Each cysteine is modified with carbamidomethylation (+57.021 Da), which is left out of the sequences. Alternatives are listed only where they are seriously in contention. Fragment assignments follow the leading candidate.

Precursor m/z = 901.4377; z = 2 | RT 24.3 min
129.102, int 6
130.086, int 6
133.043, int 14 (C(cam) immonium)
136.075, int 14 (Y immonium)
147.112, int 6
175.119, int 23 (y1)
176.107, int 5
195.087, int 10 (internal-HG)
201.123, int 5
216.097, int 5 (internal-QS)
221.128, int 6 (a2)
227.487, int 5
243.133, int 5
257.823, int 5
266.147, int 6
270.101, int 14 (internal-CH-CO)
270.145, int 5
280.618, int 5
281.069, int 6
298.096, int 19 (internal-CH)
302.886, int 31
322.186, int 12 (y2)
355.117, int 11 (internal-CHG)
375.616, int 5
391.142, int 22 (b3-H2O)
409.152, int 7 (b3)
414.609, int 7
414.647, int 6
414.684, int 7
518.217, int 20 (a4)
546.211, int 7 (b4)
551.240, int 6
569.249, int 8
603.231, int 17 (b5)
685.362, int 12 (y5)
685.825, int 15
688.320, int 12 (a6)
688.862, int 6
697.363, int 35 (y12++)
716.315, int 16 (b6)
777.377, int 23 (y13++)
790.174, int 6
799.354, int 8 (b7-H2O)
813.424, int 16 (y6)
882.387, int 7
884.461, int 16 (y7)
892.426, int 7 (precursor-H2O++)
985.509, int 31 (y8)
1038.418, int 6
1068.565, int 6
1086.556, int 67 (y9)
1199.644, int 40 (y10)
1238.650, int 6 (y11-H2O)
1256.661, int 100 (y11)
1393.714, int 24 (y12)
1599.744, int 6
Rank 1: FTCHGLTTAQSYIFR
Confidence in the match: 99%
Other candidates: none
PTMs: only the fixed ones
Formula: C81H120N22O23S
Intensity explained: 77%
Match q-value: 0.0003
From protein: Myomesin-1 (Myom1, Q62234)
Measured neutral mass: 1800.861 Da

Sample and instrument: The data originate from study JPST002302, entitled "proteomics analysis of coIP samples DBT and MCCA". Derived from Mus musculus. Conditions of this sample: treatment: anti-MCCA antibody pull-down. The digesting enzyme was trypsin. Data were collected with HCD fragmentation on Q Exactive.